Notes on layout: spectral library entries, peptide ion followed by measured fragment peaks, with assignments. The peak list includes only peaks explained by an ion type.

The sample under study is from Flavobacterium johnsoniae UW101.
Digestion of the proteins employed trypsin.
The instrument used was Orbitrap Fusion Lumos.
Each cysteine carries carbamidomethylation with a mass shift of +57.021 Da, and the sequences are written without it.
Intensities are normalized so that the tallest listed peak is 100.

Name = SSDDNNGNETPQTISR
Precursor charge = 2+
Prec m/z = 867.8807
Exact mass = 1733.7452
# m/z	relative abundance	Ion
147.077	2	a2
157.061	2	b2-18
175.071	4	b2
175.119	7	y1
226.119	2	int PQ
231.061	2	int DD
262.151	27	y2
272.088	3	b3-18
290.098	2	b3
309.155	2	int TPQ-18
327.167	2	int TPQ
375.235	9	y3
387.115	2	b4-18
405.126	5	b4
476.284	14	y4
501.159	2	b5-18
502.141	2	b5-17
519.167	3	b5
587.318	2	y5-17
604.341	4	y5
616.186	3	b6-17
673.205	2	b7-17
683.385	4	y6-18
684.372	4	y6-17
701.395	100	y6
787.253	2	b8-17
802.443	36	y7
913.474	6	y8-18
916.293	4	b9-17
931.484	23	y8
1017.343	2	b10-17
1027.518	2	y9-18
1028.498	2	y9-17
1045.528	13	y9
1084.541	3	y10-18
1085.528	4	y10-17
1102.549	35	y10
1198.579	2	y11-18
1199.566	5	y11-17
1216.591	16	y11
1313.608	4	y12-17
1330.634	5	y12
1445.652	2	y13
$$$$
Conf.: 99%

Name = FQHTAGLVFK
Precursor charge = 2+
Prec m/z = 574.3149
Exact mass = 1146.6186
# m/z	relative abundance	Ion
110.071	42	Imm-H
120.080	100	Imm-F
129.102	56	y1-18
130.086	22	y1-17
147.112	51	y1
239.113	18	int HT
259.107	19	b2-17
270.180	6	int GLV
276.134	19	b2
276.169	7	y2-18
294.181	54	y2
343.197	5	int TAGL
367.173	5	int QHT
393.249	15	y3
395.181	5	b3-18
413.193	19	b3
427.747	36	y8-18^2+
436.752	46	y8^2+
491.775	9	y9-18^2+
492.273	10	y9-18^2+ 13C
514.239	6	b4
563.355	10	y5
634.391	21	y6
642.296	6	b6
727.387	12	a7
735.438	56	y7
737.375	8	b7-18
755.381	29	b7
836.439	5	b8-18
872.496	67	y8
$$$$
Conf.: 99%